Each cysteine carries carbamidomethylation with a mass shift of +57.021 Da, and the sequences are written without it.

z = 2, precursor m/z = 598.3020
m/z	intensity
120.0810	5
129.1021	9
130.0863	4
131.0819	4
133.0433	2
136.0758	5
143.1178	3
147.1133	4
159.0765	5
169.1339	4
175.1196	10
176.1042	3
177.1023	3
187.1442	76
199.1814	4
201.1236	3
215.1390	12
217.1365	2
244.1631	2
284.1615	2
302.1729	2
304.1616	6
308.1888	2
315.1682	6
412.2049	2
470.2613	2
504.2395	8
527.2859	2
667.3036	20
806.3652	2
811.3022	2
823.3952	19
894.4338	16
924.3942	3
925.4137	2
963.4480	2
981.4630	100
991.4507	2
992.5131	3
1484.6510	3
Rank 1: TISAK[+27.9949]YAEER
Conf.: good
Modified residues: formylation on K5
Formula: C51H82N14O19
Mass error: +1.2 ppm
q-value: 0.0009
Organism: Homo sapiens
Observed mass: 1194.589 Da
Order taken from the database: T1-I2, A7-E8
Peak labels:
175.1196	y1+
304.1616	y2+
504.2395	y4+
667.3036	y5+
823.3952	y6+
412.2049	y6++
894.4338	y7+
981.4630	y8+
215.1390	b2+
302.1729	b3+
806.3652	y6-NH3+
963.4480	y8-H2O+
284.1615	b3-H2O+
187.1442	a2+
131.0819	internal-SA-CO
159.0765	internal-SA
201.1236	internal-IS
315.1682	internal-SAK[+27.9949]
136.0758	imm Y

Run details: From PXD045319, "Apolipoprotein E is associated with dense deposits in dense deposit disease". The sample material stems from Homo sapiens. FFPE kidney sections; glomeruli laser-microdissected, heat-extracted in Tris/zwittergent, reduced (TCEP), alkylated, trypsin/LysC digested; nanoLC C18 80-min gradient, DDA on Orbitrap Exploris 480 or Q Exactive HF. Sample conditions: material: laser-microdissected glomeruli (FFPE kidney biopsy). enzyme=trypsin.